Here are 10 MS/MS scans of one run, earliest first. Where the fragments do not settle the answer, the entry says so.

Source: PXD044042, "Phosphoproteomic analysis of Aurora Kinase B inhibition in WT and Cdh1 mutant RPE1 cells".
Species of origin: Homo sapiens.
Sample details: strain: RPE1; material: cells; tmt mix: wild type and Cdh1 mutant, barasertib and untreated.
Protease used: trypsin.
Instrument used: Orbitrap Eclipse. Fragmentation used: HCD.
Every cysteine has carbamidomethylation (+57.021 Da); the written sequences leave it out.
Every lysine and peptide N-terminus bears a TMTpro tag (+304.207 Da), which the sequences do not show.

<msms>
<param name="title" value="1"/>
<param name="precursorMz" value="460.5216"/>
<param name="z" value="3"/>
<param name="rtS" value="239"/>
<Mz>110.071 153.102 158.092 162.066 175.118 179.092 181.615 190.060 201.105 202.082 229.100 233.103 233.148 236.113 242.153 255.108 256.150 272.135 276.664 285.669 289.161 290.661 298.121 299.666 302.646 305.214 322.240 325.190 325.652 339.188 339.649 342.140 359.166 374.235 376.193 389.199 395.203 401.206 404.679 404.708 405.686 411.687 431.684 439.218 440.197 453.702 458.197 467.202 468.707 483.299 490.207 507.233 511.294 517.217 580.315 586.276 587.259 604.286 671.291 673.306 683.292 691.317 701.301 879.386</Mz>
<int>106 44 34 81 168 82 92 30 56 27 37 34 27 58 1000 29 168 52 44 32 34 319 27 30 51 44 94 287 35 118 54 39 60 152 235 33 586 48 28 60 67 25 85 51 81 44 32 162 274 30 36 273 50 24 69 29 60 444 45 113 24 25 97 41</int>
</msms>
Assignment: S[+79.9663]HS[+79.9663]PMSNR, 99%
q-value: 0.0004; Residues the ladder does not order: S1-S3
Identified fragments: {"imm H": 110.071, "y1-NH3": 158.092, "y1": 175.118, "b2-H3PO4 2+": 256.150, "y2-NH3": 272.135, "y2": 289.161, "y5 2+": 302.646, "intact tag": 305.214, "b3-H3PO4 2+": 339.649, "y3-NH3": 359.166, "y3": 376.193, "y7-H3PO4 2+": 405.686, "y4-NH3": 490.207, "y4": 507.233, "b2-H3PO4": 511.294, "y5-H2O": 586.276, "y5-NH3": 587.259, "y5": 604.286, "y6-H3PO4": 673.306}

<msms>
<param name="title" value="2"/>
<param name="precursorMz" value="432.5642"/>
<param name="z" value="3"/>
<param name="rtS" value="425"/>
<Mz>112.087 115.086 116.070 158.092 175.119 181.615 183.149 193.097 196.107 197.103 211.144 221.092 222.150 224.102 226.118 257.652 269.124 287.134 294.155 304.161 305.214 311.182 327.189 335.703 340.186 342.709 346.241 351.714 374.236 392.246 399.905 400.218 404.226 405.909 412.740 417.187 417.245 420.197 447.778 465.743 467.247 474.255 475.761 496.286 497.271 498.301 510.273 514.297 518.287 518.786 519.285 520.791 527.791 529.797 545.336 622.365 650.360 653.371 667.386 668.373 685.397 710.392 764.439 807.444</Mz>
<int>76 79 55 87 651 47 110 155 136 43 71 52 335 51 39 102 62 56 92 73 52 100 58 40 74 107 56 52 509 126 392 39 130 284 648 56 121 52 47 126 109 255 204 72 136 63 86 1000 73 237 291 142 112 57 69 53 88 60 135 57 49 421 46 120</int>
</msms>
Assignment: S[+79.9663]PGRPLER, 99%
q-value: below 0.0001; Residues the ladder does not order: P2-G3
Identified fragments: {"imm R-NH3": 112.087, "y1-NH3": 158.092, "y1": 175.119, "int(PL-CO)": 183.149, "int(PL)": 211.144, "y4 2+": 257.652, "y2-NH3": 287.134, "y2": 304.161, "intact tag": 305.214, "int(PGR)": 311.182, "y5-NH3 2+": 327.189, "y5 2+": 335.703, "int(PLE)": 340.186, "b4-H3PO4 2+": 342.709, "parent-H3PO4 3+": 399.905, "y3-NH3": 400.218, "y7-NH3 2+": 404.226, "y7 2+": 412.740, "y3": 417.245, "b6-H3PO4 2+": 447.778, "y4-H2O": 496.286, "y4-NH3": 497.271, "y4": 514.297, "int(PGRPLE)": 650.360, "y5-NH3": 653.371, "y6-NH3": 710.392, "y7-NH3": 807.444}

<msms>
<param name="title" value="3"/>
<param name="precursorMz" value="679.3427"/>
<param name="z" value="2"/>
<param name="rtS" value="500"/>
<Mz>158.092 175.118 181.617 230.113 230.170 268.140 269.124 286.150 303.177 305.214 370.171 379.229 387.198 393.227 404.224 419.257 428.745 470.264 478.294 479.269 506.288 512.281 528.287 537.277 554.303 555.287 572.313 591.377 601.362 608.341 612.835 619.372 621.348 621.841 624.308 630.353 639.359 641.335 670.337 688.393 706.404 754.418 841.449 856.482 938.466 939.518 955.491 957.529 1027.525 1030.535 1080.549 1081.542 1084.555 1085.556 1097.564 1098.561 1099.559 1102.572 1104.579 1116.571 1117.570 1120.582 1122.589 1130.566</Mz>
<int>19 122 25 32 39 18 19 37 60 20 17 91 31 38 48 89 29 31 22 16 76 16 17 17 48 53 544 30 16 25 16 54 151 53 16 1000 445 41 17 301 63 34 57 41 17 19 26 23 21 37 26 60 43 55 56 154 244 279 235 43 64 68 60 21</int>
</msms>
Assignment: NSLS[+79.9663]PATQR, 99%
Residues the ladder does not order: P5-A6
Identified fragments: {"y1-NH3": 158.092, "y1": 175.118, "int(TQ)": 230.113, "y2-NH3": 286.150, "y2": 303.177, "intact tag": 305.214, "y3-NH3": 387.198, "y3": 404.224, "b1": 419.257, "a2": 478.294, "b2": 506.288, "y5-H2O": 554.303, "y5-NH3": 555.287, "y5": 572.313, "a3": 591.377, "b3-H2O": 601.362, "b3": 619.372, "parent-H3PO4 2+": 630.353, "y6-H3PO4": 641.335, "parent-H2O 2+": 670.337, "b4-H3PO4": 688.393, "y7-H3PO4": 754.418, "y8-H3PO4": 841.449, "b6-H3PO4": 856.482, "b7-H3PO4": 957.529}

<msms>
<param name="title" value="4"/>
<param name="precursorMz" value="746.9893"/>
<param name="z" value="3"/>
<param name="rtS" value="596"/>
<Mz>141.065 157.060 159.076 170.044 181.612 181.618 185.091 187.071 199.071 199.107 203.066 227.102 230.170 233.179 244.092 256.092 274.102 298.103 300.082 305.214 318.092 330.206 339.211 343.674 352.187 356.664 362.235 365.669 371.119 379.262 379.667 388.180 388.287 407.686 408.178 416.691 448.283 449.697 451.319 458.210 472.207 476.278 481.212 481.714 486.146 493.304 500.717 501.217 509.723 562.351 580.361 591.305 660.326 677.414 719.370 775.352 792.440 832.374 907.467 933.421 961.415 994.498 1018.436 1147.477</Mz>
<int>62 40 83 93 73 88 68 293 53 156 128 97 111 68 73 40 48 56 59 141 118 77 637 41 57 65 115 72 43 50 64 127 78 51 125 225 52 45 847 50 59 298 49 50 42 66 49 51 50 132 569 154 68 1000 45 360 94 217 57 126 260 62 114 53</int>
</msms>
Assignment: GNDS[+79.9663]DGEGESDDPEK, 99%
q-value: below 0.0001; Residues the ladder does not order: S4-E9
Identified fragments: {"int(GE-CO)": 159.076, "int(GE)": 187.071, "int(PE-CO)": 199.107, "int(SD)": 203.066, "int(PE)": 227.102, "int(GEG)": 244.092, "int(GES-H2O)": 256.092, "int(GES)": 274.102, "int(SDD-H2O)": 300.082, "intact tag": 305.214, "int(SDD)": 318.092, "y3-H2O 2+": 330.206, "y3 2+": 339.211, "b1": 362.235, "a2": 448.283, "y1": 451.319, "b2": 476.278, "y2-H2O": 562.351, "y2": 580.361, "b3": 591.305, "b4-H3PO4": 660.326, "y3": 677.414, "b5-H3PO4": 775.352, "y4": 792.440, "b6-H3PO4": 832.374, "y5": 907.467, "b7-H3PO4": 961.415, "y6": 994.498, "b8-H3PO4": 1018.436, "b9-H3PO4": 1147.477}

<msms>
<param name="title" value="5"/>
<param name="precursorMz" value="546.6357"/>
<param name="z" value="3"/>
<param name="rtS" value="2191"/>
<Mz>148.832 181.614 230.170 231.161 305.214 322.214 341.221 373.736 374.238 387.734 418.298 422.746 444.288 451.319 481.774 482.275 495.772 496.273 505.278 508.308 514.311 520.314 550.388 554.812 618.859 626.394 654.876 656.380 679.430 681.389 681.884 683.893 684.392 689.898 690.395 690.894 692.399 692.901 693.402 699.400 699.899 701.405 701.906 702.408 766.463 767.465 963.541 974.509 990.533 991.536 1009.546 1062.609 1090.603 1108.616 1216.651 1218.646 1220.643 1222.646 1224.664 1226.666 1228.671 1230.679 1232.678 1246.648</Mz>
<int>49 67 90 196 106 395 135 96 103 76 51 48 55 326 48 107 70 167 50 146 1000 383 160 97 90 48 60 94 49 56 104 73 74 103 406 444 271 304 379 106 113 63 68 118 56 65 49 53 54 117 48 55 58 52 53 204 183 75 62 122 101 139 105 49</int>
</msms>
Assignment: RLS[+79.9663]MSEVK, 99%
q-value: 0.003; Residues the ladder does not order: L2-M4
Identified fragments: {"b1 2+": 231.161, "intact tag": 305.214, "b3-H3PO4 2+": 322.214, "b4-H3PO4 2+": 387.734, "y1": 451.319, "b6-H3PO4 2+": 495.772, "y2": 550.388, "y3": 679.430, "y4": 766.463, "b6-H3PO4": 990.533}

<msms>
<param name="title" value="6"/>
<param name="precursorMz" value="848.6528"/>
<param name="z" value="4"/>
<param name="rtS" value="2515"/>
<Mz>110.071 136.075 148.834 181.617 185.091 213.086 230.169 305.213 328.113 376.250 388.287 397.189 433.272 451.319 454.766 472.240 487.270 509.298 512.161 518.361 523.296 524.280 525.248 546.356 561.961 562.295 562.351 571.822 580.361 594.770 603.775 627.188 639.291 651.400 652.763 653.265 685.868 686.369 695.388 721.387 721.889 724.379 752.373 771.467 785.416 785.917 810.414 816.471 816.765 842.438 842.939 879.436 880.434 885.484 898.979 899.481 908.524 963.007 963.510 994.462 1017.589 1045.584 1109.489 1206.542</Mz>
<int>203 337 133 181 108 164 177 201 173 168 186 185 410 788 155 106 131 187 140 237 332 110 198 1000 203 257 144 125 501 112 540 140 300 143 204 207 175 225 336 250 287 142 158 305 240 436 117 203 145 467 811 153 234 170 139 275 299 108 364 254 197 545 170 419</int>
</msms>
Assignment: AGIPQHHPPMAQNLQYPDDS[+79.9663]DDEK, 99%
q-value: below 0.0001; Residues the ladder does not order: P4-Q5, P9-M10, P17-S20
Identified fragments: {"imm H": 110.071, "imm Y": 136.075, "int(PD-CO)": 185.091, "int(PD)": 213.086, "intact tag": 305.213, "int(PDD)": 328.113, "b1": 376.250, "int(PPMA)": 397.189, "b2": 433.272, "y1": 451.319, "b6 2+": 454.766, "a3": 518.361, "b7 2+": 523.296, "int(PPMAQ)": 525.248, "b3": 546.356, "b13 3+": 561.961, "b13 3+ 13C": 562.295, "y2-H2O": 562.351, "b8 2+": 571.822, "y2": 580.361, "y8-H3PO4 2+": 603.775, "int(PPMAQN)": 639.291, "y8 2+": 652.763, "y8 2+ 13C": 653.265, "b10 2+": 685.868, "b10 2+ 13C": 686.369, "y3": 695.388, "b11 2+": 721.387, "b11 2+ 13C": 721.889, "b5": 771.467, "b12 2+": 785.416, "b12 2+ 13C": 785.917, "y4": 810.414, "b13 2+": 842.438, "b13 2+ 13C": 842.939, "y5-H3PO4": 879.436, "b14 2+": 898.979, "b14 2+ 13C": 899.481, "b6": 908.524, "b15 2+": 963.007, "y6-H3PO4": 994.462, "a7": 1017.589, "b7": 1045.584, "y7-H3PO4": 1109.489, "y8-H3PO4": 1206.542}

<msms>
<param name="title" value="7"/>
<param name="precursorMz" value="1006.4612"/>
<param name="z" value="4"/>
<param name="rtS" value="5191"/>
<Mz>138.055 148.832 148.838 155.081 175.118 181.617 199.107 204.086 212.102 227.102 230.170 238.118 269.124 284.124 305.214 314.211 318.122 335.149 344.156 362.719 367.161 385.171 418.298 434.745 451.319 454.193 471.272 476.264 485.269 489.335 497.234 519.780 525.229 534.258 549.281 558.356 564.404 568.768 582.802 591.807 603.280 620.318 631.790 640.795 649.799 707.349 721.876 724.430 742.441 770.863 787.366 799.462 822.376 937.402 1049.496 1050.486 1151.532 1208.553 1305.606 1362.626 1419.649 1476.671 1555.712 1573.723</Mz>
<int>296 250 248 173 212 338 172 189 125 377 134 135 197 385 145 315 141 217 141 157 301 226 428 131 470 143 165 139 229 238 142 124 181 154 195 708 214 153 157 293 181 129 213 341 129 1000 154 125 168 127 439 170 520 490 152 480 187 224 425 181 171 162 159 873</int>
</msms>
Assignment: LAS[+79.9663]PSGS[+79.9663]TSSGLEVVAPEGTSAPGGGPGTLDDSATICR, 60%; alternatively LAS[+79.9663]PSGST[+79.9663]SSGLEVVAPEGTSAPGGGPGTLDDSATICR, 20%; alternatively LAS[+79.9663]PSGSTS[+79.9663]SGLEVVAPEGTSAPGGGPGTLDDSATICR, 10%; alternatively LAS[+79.9663]PSGSTSS[+79.9663]GLEVVAPEGTSAPGGGPGTLDDSATICR, 5%
Identified fragments (top candidate): {"int(PG)": 155.081, "y1": 175.118, "int(PE-CO)": 199.107, "int(PGG)": 212.102, "int(PE)": 227.102, "int(PGGG)": 269.124, "int(PEG)": 284.124, "intact tag": 305.214, "y2-NH3": 318.122, "y2": 335.149, "int(PEGT)": 385.171, "b1": 418.298, "b2": 489.335, "y4": 549.281, "b3-H3PO4": 558.356, "y5": 620.318, "y6": 707.349, "b5-H3PO4": 742.441, "y16 2+": 787.366, "b6-H3PO4": 799.462, "y7": 822.376, "y8": 937.402, "y9": 1050.486, "y10": 1151.532, "y11": 1208.553, "y12": 1305.606, "y13": 1362.626, "y14": 1419.649, "y15": 1476.671, "y16-H2O": 1555.712, "y16": 1573.723}

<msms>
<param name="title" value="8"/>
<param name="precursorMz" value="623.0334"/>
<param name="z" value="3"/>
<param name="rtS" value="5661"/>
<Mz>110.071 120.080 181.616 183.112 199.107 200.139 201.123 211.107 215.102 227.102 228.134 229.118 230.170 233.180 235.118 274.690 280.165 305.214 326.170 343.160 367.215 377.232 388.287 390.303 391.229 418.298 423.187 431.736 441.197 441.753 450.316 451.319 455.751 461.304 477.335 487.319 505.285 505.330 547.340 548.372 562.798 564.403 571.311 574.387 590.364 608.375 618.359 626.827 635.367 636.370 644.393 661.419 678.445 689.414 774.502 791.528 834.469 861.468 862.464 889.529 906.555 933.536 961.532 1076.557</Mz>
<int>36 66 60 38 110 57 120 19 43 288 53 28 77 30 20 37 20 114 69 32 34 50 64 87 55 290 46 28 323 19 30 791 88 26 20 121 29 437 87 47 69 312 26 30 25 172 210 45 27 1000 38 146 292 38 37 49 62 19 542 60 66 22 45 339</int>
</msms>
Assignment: ISMPEVDLNLK, 99%
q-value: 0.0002; Residues the ladder does not order: P4-E5
Identified fragments: {"int(PE-CO)": 199.107, "int(LN-CO)": 200.139, "int(EV-CO)": 201.123, "int(EV-H2O)": 211.107, "int(VD)": 215.102, "int(PE)": 227.102, "int(LN)": 228.134, "int(EV)": 229.118, "intact tag": 305.214, "int(PEV)": 326.170, "int(DLN)": 343.160, "a1": 390.303, "b1": 418.298, "int(PEVD)": 441.197, "y1": 451.319, "a2": 477.335, "b2-H2O": 487.319, "b2": 505.330, "y2": 564.403, "a3": 608.375, "b3-H2O": 618.359, "b3": 636.370, "y3-NH3": 661.419, "y3": 678.445, "y4-NH3": 774.502, "y4": 791.528, "a5": 834.469, "b5": 862.464, "y5-NH3": 889.529, "y5": 906.555, "a6": 933.536, "b6": 961.532, "b7": 1076.557}

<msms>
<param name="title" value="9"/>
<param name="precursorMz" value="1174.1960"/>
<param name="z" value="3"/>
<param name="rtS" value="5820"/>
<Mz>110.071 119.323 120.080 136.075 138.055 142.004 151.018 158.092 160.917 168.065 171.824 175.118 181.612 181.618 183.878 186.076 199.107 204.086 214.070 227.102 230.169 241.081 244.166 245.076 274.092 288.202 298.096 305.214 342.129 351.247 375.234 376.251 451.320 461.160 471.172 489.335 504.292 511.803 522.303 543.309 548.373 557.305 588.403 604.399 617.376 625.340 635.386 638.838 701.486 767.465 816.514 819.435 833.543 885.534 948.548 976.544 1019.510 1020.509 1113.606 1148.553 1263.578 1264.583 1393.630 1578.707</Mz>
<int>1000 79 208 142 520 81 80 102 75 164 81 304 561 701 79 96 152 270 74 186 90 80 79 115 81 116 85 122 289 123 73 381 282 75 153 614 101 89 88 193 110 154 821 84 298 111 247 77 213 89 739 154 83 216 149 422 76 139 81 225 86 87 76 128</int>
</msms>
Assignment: ALVLDCHYPEDEVGQEDEAES[+79.9663]DIFSIR, 95%
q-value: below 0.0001; Residues the ladder does not order: P9-D22
Identified fragments: {"imm H": 110.071, "imm F": 120.080, "imm Y": 136.075, "y1-NH3": 158.092, "y1": 175.118, "int(PE-CO)": 199.107, "int(PE)": 227.102, "int(ED)": 245.076, "y2": 288.202, "int(CH)": 298.096, "intact tag": 305.214, "int(PED)": 342.129, "y3": 375.234, "b1": 376.251, "int(CHY)": 461.160, "int(PEDE)": 471.172, "b2": 489.335, "y4-H2O": 504.292, "y4": 522.303, "b7 2+": 557.305, "b3": 588.403, "y5-H2O": 617.376, "y5": 635.386, "b8 2+": 638.838, "b4": 701.486, "b5": 816.514, "y7-H3PO4": 819.435, "a6": 948.548, "b6": 976.544, "y9-H3PO4": 1019.510, "b7": 1113.606, "y10-H3PO4": 1148.553, "y11-H3PO4": 1263.578, "y11-H3PO4 13C": 1264.583}

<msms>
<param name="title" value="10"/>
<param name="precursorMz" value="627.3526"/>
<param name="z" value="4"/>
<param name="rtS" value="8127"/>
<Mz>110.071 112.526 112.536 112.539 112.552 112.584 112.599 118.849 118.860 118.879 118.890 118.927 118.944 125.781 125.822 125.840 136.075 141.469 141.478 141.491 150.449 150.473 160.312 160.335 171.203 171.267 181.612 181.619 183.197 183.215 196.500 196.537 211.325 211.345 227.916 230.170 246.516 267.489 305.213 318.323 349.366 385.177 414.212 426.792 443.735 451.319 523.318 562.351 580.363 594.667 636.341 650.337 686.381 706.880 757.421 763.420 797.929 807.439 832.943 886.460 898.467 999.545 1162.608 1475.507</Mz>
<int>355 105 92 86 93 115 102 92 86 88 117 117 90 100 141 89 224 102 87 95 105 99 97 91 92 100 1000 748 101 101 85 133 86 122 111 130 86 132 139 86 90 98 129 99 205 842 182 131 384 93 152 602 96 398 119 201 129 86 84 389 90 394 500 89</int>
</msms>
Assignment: AFYAELYHIISSNLEK, 99%
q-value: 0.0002; Residues the ladder does not order: A1-F2, S11-L14
Identified fragments: {"imm H": 110.071, "imm Y": 136.075, "intact tag": 305.213, "int(LYH)": 414.212, "y1": 451.319, "b2": 523.318, "y2-H2O": 562.351, "y2": 580.363, "b8 2+": 650.337, "b3": 686.381, "b9 2+": 706.880, "b4": 757.421, "b10 2+": 763.420, "b11-H2O 2+": 797.929, "b5": 886.460, "b13-H2O 2+": 898.467, "b6": 999.545, "b7": 1162.608}